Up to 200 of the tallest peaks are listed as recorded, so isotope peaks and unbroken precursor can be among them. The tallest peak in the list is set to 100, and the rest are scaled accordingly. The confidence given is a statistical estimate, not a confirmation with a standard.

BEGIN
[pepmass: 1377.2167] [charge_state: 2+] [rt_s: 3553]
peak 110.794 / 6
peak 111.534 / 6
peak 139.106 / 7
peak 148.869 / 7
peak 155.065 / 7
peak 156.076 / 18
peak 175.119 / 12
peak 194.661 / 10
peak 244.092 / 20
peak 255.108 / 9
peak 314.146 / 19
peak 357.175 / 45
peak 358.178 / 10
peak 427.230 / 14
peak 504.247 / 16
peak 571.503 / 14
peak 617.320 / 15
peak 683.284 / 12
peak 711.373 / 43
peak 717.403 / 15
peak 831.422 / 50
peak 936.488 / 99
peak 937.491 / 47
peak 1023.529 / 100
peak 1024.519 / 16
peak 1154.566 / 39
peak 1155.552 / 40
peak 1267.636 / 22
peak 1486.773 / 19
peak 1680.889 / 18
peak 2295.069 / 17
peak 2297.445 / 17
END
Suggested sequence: NELFLDVLESVNLLMSPQGQVLSAH
Chance of being right: 0.99
Modifications: none
Calculated mass: 2752.4106 Da
Error: +3.0 ppm
From protein: AP-2 complex subunit mu (AP2M1, Q96CW1)
Labelled peaks: 156.076 (y1) | 244.092 (b2) | 314.146 (y3) | 357.175 (b3) | 358.178 (b3+i) | 427.230 (y4) | 504.247 (b4) | 617.320 (b5) | 711.373 (y7) | 831.422 (b7) | 936.488 (y9) | 937.491 (y9+i) | 1023.529 (y10) | 1154.566 (y11) | 1267.636 (y12) | 1486.773 (b13) | 1680.889 (y16)

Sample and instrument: The biological material was derived from Homo sapiens. Dissociation method: HCD.